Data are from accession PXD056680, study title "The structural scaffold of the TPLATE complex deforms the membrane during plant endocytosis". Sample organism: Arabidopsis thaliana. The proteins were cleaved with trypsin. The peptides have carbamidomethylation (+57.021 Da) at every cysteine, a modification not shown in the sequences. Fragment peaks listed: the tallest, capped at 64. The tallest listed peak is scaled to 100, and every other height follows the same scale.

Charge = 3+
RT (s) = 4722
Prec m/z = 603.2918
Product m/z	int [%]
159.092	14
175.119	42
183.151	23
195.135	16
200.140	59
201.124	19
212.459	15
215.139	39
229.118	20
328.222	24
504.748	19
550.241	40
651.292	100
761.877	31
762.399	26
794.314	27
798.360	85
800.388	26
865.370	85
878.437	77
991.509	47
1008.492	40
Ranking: {"IDLNTNEPLFTNCTR": 0.90}
Modified residues: only the fixed ones
Calculated monoisotopic mass: 1806.8570 Da
Explained intensity: 45%
Cleavages seen: 6 of 14
From protein: Carbon catabolite repressor protein 4 homolog 2 (CCR4-2, Q9M2F8)
Residues: 528-542
Measured neutral mass: 1806.854 Da
Identified fragments: 175.119 [y1] | 201.124 [a2] | 229.118 [b2] | 504.748 [y8^2+] | 550.241 [y4] | 651.292 [y5] | 798.360 [y6] | 800.388 [b7] | 1008.492 [y8]